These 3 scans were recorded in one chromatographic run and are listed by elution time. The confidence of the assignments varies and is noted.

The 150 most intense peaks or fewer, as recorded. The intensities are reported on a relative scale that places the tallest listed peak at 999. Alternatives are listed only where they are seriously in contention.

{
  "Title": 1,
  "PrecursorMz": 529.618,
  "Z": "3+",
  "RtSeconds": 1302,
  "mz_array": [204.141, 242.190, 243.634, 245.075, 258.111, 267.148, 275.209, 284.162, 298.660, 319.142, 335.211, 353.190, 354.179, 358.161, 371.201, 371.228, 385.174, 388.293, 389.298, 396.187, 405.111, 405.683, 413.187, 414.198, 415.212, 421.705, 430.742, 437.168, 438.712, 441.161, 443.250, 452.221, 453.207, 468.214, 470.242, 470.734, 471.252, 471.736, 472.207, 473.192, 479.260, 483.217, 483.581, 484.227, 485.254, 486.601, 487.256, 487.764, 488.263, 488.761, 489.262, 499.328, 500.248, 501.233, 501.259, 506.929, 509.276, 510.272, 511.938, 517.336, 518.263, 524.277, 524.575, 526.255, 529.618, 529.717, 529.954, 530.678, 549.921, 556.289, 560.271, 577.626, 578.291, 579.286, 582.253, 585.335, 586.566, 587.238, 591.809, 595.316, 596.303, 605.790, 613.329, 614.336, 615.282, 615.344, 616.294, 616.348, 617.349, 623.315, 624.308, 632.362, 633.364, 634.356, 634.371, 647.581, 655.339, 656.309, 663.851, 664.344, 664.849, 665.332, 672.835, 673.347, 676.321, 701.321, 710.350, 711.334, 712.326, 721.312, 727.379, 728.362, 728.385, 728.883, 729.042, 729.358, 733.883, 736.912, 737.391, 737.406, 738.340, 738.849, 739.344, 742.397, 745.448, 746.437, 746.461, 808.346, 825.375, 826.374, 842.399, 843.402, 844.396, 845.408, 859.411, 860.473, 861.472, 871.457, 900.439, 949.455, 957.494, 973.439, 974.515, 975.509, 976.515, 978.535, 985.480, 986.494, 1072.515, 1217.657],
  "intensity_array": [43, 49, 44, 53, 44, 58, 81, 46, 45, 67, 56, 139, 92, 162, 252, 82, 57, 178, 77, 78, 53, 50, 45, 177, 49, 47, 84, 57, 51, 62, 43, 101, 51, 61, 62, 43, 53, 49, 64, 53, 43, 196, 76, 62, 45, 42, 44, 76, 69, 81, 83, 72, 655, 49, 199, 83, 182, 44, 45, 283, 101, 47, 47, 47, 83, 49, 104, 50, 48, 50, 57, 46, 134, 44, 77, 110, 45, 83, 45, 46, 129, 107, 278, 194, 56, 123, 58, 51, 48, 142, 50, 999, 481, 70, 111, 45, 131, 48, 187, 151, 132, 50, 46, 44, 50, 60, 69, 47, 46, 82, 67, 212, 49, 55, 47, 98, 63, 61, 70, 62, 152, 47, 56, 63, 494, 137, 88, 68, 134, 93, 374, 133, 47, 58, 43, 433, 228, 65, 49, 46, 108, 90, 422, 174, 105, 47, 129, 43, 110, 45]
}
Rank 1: unidentified

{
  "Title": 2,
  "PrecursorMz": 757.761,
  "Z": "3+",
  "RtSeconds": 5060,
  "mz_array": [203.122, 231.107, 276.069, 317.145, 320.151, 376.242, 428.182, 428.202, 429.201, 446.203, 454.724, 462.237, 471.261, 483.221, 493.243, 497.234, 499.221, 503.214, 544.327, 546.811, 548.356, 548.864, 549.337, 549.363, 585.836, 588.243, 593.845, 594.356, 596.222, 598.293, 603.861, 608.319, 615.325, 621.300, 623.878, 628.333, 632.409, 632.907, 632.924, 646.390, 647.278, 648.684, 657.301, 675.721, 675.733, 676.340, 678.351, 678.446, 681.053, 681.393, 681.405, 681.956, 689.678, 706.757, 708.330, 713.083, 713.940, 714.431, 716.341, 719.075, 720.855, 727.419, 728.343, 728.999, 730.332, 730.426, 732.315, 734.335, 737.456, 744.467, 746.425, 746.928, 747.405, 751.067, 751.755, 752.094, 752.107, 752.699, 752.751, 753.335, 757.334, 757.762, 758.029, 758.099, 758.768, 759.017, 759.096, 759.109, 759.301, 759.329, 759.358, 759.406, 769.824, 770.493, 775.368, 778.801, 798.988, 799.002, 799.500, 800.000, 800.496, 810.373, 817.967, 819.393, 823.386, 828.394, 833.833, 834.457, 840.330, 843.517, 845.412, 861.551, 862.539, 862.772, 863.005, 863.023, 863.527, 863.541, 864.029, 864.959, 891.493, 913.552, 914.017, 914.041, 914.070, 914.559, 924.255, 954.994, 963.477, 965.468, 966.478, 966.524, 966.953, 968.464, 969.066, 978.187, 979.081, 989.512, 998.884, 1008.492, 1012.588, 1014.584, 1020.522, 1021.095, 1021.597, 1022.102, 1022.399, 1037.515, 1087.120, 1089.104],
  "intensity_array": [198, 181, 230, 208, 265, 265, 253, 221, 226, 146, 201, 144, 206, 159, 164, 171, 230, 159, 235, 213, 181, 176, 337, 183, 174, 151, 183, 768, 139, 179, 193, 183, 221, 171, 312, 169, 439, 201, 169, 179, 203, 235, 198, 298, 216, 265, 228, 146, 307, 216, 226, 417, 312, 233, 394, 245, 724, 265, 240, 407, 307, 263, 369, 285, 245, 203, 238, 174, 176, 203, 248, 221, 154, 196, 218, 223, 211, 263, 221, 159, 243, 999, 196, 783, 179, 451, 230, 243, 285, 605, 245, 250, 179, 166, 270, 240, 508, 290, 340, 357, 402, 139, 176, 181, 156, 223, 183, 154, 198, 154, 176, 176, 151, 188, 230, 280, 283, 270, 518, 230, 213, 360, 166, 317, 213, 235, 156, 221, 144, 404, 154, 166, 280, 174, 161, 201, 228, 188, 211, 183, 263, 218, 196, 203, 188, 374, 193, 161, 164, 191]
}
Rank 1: VMSQTQGLYPAPLK[+57.0215]ILDVIK
Match confidence: long shot
Other candidates: VMSQTQGLYPAPLK[+57.0215]ILDVLK (long shot)
Annotation (first sequence): a2 = 203.122, b4-H2O = 428.202, b4 = 446.203, y9++ = 548.356, y11++ = 632.409, y11++ isotope = 632.907, b6-H2O = 657.301, y12++ = 713.940, precursor-H2O+++ = 751.755, precursor-H2O+++ isotope = 752.094, precursor+++ = 757.762, precursor+++ isotope = 758.099, y13++ = 770.493, y14++ = 798.988, b8-NH3 = 828.394, b15-NH3++ = 834.457, b8 = 845.412, y15++ = 863.023, y15++ isotope = 863.527, y15++ 2nd isotope = 864.029, y16++ = 913.552, y17-NH3++ = 969.066, b9 = 1008.492, y18-NH3++ = 1012.588, y18++ = 1021.095, y18++ isotope = 1021.597, y18++ 2nd isotope = 1022.102

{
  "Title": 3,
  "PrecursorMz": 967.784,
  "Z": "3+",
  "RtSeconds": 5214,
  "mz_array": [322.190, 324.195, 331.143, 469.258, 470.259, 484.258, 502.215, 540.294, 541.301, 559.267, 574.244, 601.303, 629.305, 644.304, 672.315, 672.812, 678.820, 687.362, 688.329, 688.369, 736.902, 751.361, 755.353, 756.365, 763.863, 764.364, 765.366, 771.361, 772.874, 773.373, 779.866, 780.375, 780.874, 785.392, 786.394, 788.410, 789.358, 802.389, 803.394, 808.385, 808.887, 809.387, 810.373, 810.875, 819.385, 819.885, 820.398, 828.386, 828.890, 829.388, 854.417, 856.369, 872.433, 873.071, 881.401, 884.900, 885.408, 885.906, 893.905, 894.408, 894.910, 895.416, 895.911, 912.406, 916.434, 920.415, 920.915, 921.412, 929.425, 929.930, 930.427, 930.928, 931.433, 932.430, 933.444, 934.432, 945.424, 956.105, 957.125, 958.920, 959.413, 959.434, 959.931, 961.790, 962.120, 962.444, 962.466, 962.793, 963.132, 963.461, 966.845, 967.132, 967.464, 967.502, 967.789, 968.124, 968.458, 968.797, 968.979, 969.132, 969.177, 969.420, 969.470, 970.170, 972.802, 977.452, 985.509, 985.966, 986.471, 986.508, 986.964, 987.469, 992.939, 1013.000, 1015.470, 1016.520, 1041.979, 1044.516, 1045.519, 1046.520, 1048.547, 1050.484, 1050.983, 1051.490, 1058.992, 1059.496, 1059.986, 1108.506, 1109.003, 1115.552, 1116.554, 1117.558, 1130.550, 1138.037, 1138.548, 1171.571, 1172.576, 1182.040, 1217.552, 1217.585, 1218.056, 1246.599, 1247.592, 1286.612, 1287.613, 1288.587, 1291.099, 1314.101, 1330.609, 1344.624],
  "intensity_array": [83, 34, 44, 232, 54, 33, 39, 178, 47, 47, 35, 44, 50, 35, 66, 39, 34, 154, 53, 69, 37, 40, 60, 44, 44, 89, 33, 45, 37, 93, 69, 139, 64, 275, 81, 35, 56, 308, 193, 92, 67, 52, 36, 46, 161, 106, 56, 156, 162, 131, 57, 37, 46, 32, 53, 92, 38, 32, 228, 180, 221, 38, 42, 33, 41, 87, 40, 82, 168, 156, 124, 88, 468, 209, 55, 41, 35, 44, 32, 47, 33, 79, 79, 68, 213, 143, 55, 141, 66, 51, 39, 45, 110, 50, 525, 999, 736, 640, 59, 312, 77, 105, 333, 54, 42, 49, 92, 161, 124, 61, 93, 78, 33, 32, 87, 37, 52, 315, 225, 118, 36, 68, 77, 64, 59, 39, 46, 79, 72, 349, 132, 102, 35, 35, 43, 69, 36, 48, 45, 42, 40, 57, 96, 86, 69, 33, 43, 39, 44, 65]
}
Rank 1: none found

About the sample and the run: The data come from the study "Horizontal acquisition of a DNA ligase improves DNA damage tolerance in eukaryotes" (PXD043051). The sample was sourced from Adineta vaga. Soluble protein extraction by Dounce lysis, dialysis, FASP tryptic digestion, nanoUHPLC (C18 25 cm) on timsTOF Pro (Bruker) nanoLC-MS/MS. Conditions of this sample: material: whole animal soluble protein extract. The protein sample was treated with trypsin for digestion. Mass spectrometer used: timsTOF Pro.